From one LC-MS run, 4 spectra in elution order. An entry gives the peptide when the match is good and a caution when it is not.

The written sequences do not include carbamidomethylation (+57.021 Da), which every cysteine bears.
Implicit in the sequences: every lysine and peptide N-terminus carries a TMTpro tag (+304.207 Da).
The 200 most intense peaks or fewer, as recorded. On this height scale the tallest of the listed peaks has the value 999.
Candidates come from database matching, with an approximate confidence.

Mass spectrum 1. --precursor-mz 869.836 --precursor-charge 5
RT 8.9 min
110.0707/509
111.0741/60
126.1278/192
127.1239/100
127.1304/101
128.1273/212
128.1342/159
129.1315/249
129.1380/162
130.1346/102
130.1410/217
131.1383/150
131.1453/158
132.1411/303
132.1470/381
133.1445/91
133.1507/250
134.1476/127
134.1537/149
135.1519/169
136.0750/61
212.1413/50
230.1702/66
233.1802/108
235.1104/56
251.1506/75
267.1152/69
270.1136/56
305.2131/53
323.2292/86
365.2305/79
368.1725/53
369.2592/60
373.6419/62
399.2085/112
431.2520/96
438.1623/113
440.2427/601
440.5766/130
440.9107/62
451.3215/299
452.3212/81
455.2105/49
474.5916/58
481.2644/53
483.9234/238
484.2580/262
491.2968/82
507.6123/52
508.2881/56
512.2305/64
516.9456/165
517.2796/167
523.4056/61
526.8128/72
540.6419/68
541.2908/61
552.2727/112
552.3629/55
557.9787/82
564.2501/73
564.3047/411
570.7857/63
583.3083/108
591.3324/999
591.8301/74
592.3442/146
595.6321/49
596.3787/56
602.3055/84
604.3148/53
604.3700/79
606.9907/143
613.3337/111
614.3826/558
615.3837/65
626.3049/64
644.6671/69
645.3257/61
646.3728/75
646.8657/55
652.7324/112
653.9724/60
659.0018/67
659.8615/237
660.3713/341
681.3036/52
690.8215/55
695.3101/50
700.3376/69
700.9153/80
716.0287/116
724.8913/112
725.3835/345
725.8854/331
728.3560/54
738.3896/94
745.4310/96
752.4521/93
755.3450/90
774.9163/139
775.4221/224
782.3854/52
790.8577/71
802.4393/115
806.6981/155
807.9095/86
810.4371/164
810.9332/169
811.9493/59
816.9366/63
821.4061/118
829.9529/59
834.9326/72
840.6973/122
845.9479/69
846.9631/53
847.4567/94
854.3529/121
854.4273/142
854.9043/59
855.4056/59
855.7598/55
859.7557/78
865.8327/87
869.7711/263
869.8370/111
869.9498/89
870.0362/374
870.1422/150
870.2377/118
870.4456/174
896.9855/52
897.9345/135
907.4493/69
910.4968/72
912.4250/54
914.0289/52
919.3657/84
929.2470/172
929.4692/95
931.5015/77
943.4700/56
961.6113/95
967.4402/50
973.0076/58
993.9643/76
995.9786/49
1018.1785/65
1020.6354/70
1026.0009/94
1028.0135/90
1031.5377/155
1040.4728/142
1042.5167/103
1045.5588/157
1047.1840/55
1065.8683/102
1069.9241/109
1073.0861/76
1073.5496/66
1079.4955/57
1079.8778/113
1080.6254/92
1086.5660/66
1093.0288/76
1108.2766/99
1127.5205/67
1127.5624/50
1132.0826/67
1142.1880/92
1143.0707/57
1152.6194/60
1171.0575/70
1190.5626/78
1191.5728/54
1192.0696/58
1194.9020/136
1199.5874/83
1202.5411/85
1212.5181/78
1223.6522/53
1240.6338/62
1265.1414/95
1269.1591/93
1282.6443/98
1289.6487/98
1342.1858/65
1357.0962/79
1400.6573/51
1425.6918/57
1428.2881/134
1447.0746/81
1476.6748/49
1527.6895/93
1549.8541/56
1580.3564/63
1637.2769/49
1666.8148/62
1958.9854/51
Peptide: KEDAEHMVAAQQDTLDADIHIETEDQGMYK via the M+1 peak
How sure: 99%
Modifications: only the fixed ones
Share of listed intensity explained: 49%
Bonds covered: 19 of 29
Protein's organism: Homo sapiens
Ion assignments:
mz,ion
591.3324,b5²⁺
440.2427,b6³⁺
614.3826,y2
110.0707,immonium H
564.3047,b10³⁺
132.1470,reporter ion
725.3835,b7²⁺
725.8854,b7²⁺ 13C
132.1411,reporter ion
451.3215,y1
484.2580,b7³⁺ 13C
133.1507,reporter ion
129.1315,reporter ion
483.9234,b7³⁺
659.8615,b6²⁺
775.4221,b8²⁺ 13C
130.1410,reporter ion
128.1273,reporter ion
126.1278,reporter ion
810.9332,b9²⁺ 13C
135.1519,reporter ion
517.2796,b8³⁺ 13C
516.9456,b8³⁺
810.4371,b9²⁺
129.1380,reporter ion
128.1342,reporter ion
131.1453,reporter ion
1031.5377,b13²⁺
131.1383,reporter ion
134.1537,reporter ion
606.9907,b11³⁺
774.9163,b8²⁺
440.5766,b6³⁺ 13C
134.1476,reporter ion
821.4061,b17³⁺
802.4393,y4
552.2727,y11³⁺
130.1346,reporter ion
127.1304,reporter ion
127.1239,reporter ion
745.4310,y3
1026.0009,y15-H2O²⁺
133.1445,reporter ion
1199.5874,y18²⁺
491.2968,b3²⁺
452.3212,y1 13C
1190.5626,y18-H2O²⁺
859.7557,b18³⁺
251.1506,IH internal
591.8301,b5²⁺ 13C
526.8128,b4²⁺
845.9479,b10²⁺
1073.5496,b14-NH3²⁺
615.3837,y2 13C
440.9107,b6³⁺ 13C2
136.0750,immonium Y
111.0741,immonium H 13C
369.2592,b1²⁺
305.2131,tag ion
368.1725,HMV internal

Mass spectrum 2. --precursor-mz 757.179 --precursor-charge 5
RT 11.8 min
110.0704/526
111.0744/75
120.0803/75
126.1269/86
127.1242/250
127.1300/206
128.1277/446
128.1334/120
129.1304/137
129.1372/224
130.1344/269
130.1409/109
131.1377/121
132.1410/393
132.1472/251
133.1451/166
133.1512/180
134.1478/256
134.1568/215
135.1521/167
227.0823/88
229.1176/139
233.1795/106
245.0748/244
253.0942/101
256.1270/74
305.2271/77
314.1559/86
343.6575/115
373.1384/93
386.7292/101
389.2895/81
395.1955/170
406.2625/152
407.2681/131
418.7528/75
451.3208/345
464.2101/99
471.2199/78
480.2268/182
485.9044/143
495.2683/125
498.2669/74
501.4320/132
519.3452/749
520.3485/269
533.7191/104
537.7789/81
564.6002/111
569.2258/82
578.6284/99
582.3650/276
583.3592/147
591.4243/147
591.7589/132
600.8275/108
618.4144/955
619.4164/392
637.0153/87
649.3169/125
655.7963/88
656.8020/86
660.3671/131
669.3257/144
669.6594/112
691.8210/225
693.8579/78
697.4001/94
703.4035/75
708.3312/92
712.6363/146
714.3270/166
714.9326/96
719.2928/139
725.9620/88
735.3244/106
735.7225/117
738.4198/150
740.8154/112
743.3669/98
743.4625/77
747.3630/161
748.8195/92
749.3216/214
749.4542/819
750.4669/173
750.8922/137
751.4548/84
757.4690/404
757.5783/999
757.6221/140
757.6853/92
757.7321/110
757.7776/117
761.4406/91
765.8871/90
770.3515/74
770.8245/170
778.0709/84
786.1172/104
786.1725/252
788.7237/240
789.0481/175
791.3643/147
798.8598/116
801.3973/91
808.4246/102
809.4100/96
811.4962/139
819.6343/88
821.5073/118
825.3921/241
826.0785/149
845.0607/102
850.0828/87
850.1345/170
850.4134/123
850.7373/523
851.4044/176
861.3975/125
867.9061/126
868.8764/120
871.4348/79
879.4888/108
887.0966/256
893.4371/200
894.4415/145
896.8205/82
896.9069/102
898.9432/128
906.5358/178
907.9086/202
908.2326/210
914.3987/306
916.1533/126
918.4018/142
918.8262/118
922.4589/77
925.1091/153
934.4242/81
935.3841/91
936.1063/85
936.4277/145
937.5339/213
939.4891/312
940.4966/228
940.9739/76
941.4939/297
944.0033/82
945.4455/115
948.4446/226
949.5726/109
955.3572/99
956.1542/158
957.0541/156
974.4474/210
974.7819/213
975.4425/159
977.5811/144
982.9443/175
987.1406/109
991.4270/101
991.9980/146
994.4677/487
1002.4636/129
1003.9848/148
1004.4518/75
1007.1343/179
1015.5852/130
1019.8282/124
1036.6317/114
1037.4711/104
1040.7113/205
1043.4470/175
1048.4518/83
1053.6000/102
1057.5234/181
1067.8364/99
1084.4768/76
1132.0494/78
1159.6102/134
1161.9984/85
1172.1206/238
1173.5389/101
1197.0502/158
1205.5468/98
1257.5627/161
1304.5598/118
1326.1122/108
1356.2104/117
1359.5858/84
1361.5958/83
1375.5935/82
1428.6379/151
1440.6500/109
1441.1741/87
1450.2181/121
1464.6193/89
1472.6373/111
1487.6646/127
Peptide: TLVMLDEQGEQLDRVEEGMNHINQDMK via the M+1 peak
How sure: 45%
Not ruled out: TLVMLDEQGEQLDRVEEGMN(+0.98)HINQDMK, 30%; TLVMLDEQ(+0.98)GEQLDRVEEGMNHINQDMK, 5%; TLVMLDEQGEQ(+0.98)LDRVEEGMNHINQDMK, 5%
The 1 Da shift has two readings: isotope or deamidation.
Protein's organism: Homo sapiens
Ion assignments for the leading candidate:
mz,ion
618.4144,b3
749.4542,b4
519.3452,b2
110.0704,immonium H
128.1277,reporter ion
132.1410,reporter ion
619.4164,b3 13C
451.3208,y1
939.4891,y5
582.3650,y2
130.1344,reporter ion
520.3485,b2 13C
134.1478,reporter ion
132.1472,reporter ion
127.1242,reporter ion
940.4966,y5 13C
129.1372,reporter ion
134.1568,reporter ion
127.1300,reporter ion
133.1512,reporter ion
135.1521,reporter ion
133.1451,reporter ion
406.2625,b1
129.1304,reporter ion
131.1377,reporter ion
128.1334,reporter ion
130.1409,reporter ion
808.4246,y4-NH3
373.1384,DEQ internal
126.1269,reporter ion
471.2199,INQD internal
922.4589,y5-NH3
111.0744,immonium H 13C

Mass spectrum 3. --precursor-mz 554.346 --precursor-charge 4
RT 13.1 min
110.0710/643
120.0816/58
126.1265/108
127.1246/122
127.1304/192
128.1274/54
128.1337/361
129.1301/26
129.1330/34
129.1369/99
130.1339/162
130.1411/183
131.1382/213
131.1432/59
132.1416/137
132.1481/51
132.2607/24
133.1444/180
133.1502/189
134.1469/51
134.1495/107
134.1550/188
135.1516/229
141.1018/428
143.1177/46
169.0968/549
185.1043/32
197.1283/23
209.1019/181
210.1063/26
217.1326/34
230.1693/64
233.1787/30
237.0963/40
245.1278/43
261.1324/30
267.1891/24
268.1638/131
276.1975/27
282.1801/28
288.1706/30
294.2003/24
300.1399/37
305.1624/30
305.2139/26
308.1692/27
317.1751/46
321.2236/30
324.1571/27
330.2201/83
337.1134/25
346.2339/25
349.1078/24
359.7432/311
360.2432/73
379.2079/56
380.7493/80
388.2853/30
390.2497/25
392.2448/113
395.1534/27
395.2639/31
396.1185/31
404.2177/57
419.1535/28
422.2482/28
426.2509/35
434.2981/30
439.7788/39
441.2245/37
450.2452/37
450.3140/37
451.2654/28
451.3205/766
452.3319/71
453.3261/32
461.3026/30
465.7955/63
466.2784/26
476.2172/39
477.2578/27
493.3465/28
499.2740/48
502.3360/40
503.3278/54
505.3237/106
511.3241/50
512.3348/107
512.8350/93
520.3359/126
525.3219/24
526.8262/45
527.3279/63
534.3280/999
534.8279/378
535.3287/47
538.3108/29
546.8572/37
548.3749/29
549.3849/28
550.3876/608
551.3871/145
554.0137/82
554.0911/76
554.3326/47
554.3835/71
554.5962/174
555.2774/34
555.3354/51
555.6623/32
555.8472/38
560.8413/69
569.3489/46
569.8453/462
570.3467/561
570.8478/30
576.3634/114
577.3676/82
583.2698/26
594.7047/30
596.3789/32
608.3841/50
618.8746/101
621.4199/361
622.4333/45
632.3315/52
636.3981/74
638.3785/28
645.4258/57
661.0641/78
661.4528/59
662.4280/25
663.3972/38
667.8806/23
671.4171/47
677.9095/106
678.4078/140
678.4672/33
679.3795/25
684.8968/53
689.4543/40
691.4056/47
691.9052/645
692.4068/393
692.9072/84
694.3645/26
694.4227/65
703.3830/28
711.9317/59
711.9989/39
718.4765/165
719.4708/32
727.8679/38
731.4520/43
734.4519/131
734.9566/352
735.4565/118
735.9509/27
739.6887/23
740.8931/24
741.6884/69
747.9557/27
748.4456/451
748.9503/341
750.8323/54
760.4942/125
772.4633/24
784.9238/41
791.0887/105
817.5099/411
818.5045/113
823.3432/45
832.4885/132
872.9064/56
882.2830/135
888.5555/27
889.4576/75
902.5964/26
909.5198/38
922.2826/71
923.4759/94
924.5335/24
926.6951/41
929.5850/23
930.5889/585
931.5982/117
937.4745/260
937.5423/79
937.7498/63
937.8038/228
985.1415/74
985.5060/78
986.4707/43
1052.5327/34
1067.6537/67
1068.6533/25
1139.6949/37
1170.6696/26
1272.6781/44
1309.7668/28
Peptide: SLALAGIHAPFLPAVK via the M+1 peak
How sure: 99%
Modifications: only the fixed ones
Share of listed intensity explained: 66%
Bonds covered: 14 of 15
Protein's organism: Homo sapiens
Ion assignments:
mz,ion
534.3280,b8²⁺
451.3205,y1
691.9052,b11²⁺
110.0710,immonium H
550.3876,y2
930.5889,b7
570.3467,y14³⁺
169.0968,AP internal
569.8453,b9²⁺
748.4456,b12²⁺
141.1018,AP-CO internal
817.5099,b6
692.4068,b11²⁺ 13C
534.8279,b8²⁺ 13C
128.1337,reporter ion
621.4199,y3
748.9503,b12²⁺ 13C
359.7432,y4²⁺
135.1516,reporter ion
131.1382,reporter ion
127.1304,reporter ion
133.1502,reporter ion
134.1550,reporter ion
130.1411,reporter ion
209.1019,HA internal
133.1444,reporter ion
718.4765,y4
130.1339,reporter ion
551.3871,y2 13C
132.1416,reporter ion
832.4885,b14²⁺
268.1638,PAV internal
760.4942,b5
127.1246,reporter ion
931.5982,b7 13C
576.3634,b3
392.2448,b1
126.1265,reporter ion
134.1495,reporter ion
505.3237,b2
129.1369,reporter ion
692.9072,b11²⁺ 13C2
577.3676,b3 13C
554.0911,parent⁴⁺
360.2432,y4²⁺ 13C
560.8413,b9-H2O²⁺
1067.6537,b8
131.1432,reporter ion
661.4528,a4
120.0816,immonium F
379.2079,AGIH internal
128.1274,reporter ion
132.1481,reporter ion
134.1469,reporter ion
535.3287,b8²⁺ 13C2
245.1278,PF internal
689.4543,b4
129.1330,reporter ion
217.1326,PF-CO internal
434.2981,y1-NH3
548.3749,a3
282.1801,LPA internal
308.1692,GIH internal
129.1301,reporter ion
210.1063,HA internal 13C
902.5964,a7
305.2139,tag ion
1068.6533,b8 13C
525.3219,b8-H2O²⁺

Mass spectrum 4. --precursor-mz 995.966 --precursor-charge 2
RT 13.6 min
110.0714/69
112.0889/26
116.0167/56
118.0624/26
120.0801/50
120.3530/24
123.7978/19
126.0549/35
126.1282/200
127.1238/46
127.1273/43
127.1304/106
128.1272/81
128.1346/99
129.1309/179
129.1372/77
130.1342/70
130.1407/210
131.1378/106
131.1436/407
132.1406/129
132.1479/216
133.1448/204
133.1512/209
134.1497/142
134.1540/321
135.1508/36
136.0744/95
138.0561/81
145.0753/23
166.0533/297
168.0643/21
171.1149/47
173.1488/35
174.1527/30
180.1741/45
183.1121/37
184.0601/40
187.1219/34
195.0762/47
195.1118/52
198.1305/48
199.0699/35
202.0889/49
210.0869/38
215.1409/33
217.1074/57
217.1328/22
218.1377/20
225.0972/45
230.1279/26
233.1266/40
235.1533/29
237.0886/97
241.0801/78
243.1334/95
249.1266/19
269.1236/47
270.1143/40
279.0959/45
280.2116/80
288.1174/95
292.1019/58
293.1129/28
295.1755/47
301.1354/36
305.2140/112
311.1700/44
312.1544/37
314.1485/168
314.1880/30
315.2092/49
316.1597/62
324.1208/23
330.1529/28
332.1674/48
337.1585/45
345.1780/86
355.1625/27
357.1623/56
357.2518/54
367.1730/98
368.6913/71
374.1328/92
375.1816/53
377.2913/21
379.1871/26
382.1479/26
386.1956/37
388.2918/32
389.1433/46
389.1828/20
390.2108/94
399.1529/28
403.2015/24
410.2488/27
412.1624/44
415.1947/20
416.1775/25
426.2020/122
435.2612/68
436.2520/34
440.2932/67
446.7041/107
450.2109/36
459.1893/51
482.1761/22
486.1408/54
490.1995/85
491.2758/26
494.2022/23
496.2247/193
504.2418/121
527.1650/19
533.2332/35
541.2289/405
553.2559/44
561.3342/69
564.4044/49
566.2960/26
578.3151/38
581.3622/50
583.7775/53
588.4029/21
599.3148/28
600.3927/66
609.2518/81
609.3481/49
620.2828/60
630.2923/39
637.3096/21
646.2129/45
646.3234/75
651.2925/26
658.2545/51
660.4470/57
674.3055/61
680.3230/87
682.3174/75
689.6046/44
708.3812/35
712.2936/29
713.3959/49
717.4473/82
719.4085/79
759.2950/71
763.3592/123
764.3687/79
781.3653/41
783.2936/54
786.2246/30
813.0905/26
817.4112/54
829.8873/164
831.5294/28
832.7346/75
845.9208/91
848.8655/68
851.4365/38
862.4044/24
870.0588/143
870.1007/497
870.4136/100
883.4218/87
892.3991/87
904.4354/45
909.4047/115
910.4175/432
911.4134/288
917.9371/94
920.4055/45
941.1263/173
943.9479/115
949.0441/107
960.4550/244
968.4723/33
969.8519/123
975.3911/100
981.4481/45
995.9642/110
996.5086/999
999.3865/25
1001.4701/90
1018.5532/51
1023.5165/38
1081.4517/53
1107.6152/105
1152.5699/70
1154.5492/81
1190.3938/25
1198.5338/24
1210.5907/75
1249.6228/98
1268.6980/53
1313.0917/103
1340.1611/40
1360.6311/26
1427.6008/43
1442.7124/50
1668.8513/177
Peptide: MEDTEPFSAELLSAM(+15.99)
How sure: 60%
Ion assignments:
mz,ion
910.4175,b5
131.1436,reporter ion
134.1540,reporter ion
166.0533,y1
911.4134,b5 13C
132.1479,reporter ion
130.1407,reporter ion
133.1512,reporter ion
133.1448,reporter ion
126.1282,reporter ion
129.1309,reporter ion
134.1497,reporter ion
132.1406,reporter ion
763.3592,b4-H2O
305.2140,tag ion
995.9642,parent²⁺
127.1304,reporter ion
131.1378,reporter ion
128.1346,reporter ion
237.0886,y2
892.3991,b5-H2O
680.3230,b3
1154.5492,b7
128.1272,reporter ion
764.3687,b4-H2O 13C
129.1372,reporter ion
130.1342,reporter ion
120.0801,immonium F
127.1238,reporter ion
127.1273,reporter ion
781.3653,b4
135.1508,reporter ion
436.2520,b1
324.1208,y3

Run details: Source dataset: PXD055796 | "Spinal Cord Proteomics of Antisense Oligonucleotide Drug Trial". Source species: Homo sapiens. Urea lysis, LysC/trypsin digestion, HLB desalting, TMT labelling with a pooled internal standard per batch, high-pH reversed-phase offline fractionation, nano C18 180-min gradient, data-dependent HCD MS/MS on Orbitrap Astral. Protein digestion was performed with trypsin. Spectra were acquired by HCD fragmentation; the instrument was Orbitrap Astral.